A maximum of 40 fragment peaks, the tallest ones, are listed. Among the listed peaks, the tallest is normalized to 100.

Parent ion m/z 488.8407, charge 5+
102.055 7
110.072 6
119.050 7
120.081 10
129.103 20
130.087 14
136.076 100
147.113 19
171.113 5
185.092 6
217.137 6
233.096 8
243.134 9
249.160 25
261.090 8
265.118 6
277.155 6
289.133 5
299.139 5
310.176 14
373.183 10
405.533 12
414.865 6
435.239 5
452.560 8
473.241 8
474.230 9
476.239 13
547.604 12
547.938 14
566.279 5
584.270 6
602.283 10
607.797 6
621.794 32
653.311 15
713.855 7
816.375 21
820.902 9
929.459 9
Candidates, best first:
  RSETPFARC(cam)HLAVDPTEYYK - 99%
Formula: C108H162N30O33S
Calculated monoisotopic mass: 2439.1641 Da
Mass error: +1.2 ppm
Explained intensity: 68%
Cleavages seen: 10 of 19
Organism: Mus musculus
Neutral mass: 2439.167 Da
Annotation: 147.113 = y1 | 310.176 = y2 | 473.241 = y3 | 602.283 = y4 | 373.183 = b3 | 474.230 = b4 | 621.794 = b10^2+ | 414.865 = b10^3+ | 452.560 = b11^3+ | 713.855 = b12^2+ | 476.239 = b12^3+ | 820.902 = b14^2+ | 547.604 = b14^3+ | 129.103 = y1-H2O | 130.087 = y1-NH3 | 584.270 = y4-H2O | 171.113 = internal AV | 102.055 = Imm-E | 110.072 = Imm-H | 120.081 = Imm-F | 136.076 = Imm-Y | 547.938 = b14^3+ iso1
Apparently also in the isolation window: YLEMIYSMC(cam)KK [z=3] - 277.155 = b2 | 435.239 = y3 | 566.279 = y4 | 653.311 = y5 | 816.375 = y6 | 929.459 = y7

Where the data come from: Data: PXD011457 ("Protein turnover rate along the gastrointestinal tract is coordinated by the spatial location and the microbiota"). The sample under study is from Mus musculus. The study measures protein turnover and expression of intestinal epithelial cell proteins in mice by in vivo stable isotope labelling over time. Five intestinal segments are compared, and germ-free mice are compared with conventionally raised mice. Experimental condition: fraction: SAX fraction pH 3. Protein digestion was performed with trypsin. Acquired with HCD fragmentation.